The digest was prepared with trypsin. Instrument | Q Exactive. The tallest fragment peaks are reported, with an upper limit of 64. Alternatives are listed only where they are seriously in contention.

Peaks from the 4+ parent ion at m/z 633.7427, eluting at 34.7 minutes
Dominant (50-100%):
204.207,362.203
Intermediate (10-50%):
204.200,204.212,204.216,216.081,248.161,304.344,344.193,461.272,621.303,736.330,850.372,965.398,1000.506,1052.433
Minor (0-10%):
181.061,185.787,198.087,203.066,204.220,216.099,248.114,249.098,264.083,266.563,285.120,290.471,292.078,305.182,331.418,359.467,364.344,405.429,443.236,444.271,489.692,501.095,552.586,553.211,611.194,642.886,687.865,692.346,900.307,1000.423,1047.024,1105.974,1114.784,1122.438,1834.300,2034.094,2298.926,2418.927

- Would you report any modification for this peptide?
  Yes, it carries carbamidomethylation on C1, carbamidomethylation on C11 and carbamidomethylation on C17.

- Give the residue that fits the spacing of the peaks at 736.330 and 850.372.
  A difference of 114.042 is observed; it matches asparagine (N), residue mass 114.043.

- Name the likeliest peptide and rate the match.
  1) C(cam)MMHHSFSSQC(cam)SSDNDC(cam)VGGTK | almost certain

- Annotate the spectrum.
  y2	248.161
y3	305.182
y4	362.203
y5	461.272
y6	621.303
y7	736.330
y8	850.372
y9	965.398
y10	1052.433
b2	292.078
y4-H2O	344.193
y11-NH3	1122.438
a2	264.083
int. SQ-H2O	198.087
int. SD	203.066
int. SQ	216.099

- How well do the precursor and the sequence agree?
  With a calculated m/z of 633.7421, the error comes to +1.0 ppm.

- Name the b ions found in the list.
  b2.